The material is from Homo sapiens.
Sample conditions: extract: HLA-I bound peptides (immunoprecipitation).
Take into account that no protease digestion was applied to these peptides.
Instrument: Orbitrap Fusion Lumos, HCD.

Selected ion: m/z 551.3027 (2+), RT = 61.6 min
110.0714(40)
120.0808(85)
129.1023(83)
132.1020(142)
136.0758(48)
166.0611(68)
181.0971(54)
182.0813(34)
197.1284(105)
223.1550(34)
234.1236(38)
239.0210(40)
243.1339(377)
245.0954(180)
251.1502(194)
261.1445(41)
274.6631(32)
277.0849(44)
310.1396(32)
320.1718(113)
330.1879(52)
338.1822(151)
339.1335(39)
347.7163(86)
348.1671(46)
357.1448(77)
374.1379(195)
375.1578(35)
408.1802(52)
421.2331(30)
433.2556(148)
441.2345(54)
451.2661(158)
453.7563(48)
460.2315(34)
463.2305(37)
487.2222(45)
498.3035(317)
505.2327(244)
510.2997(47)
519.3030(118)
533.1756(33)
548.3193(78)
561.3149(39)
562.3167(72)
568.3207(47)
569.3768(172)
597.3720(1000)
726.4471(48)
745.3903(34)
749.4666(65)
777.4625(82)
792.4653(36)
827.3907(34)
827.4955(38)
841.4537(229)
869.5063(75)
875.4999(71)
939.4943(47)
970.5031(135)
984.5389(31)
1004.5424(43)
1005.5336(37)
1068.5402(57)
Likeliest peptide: RLVEVPM(+15.99)EL [0.99]
Calculated mass: 1100.5900 Da | Precursor error: +0.8 ppm | Share of listed intensity explained: 58% | Bonds covered: 5 of 8 | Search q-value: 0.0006 | Taxon: Homo sapiens | Observed mass: 1100.591 Da | Stretches of unproven order: R1-E4
Explained peaks: y1 = 132.10, int. VP = 197.13, y2-18 = 243.13, int. PM(+15.99) = 245.10, y2 = 261.14, int. M(+15.99)E = 277.08, b6(2+) = 347.72, int. PM(+15.99)E = 374.14, y3 = 408.18, b7(2+) = 421.23, y4-64 = 441.23, y4-18 = 487.22, b4 = 498.30, y4 = 505.23, parent-64(2+) = 519.30, a5 = 569.38, b5 = 597.37, b7-64 = 777.46, b7 = 841.45, b8 = 970.50